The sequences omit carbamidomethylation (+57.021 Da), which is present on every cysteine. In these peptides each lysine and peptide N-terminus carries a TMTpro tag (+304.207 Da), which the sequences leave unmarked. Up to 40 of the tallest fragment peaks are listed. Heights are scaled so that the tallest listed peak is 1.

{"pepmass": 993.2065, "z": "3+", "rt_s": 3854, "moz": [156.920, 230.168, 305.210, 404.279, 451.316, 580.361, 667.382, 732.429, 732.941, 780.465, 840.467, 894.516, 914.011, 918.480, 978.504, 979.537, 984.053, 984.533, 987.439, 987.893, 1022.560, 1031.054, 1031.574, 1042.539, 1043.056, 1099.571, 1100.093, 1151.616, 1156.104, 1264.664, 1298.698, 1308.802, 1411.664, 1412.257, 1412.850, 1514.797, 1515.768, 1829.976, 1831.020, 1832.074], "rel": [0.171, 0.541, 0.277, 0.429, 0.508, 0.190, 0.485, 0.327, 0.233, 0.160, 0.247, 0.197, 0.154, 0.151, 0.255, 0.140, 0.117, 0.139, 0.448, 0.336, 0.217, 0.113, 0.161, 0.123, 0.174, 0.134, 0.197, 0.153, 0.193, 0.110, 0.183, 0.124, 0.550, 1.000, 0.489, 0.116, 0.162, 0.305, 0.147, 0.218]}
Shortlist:
* VQEQELKSEFEQNLSEK | 99%
Modified residues: only the fixed ones
Chemical formula: C112[13C]21H216N26[15N]6O43
Error: -8.4 ppm
Cleavages seen: 12 of 16
Protein match: MICOS complex subunit MIC60 (IMMT, Q16891)
Location: 500-516
Organism: Homo sapiens
Observed mass: 2976.598 Da
Residues the ladder does not order: Q2-E5, S8-E9
Ions assigned: 305.210 is cleaved tag; 404.279 is b1; 451.316 is y1; 580.361 is y2; 667.382 is y3; 732.429 is b7++; 780.465 is y4; 840.467 is b9++; 894.516 is y5; 914.011 is b10++; 918.480 is b5; 978.504 is b11++; 1022.560 is y6; 1031.574 is b6; 1042.539 is b12++; 1099.571 is b13++; 1151.616 is y7; 1156.104 is b14++; 1298.698 is y8

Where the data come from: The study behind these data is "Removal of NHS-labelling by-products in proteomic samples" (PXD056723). The study's record names Homo sapiens and Bos taurus. Sample details: strain: Expi293; material: cell line tryptic peptides; treatment: Tris quench. Digestion was done with trypsin. Instrument = Orbitrap Ascend; fragmentation = HCD.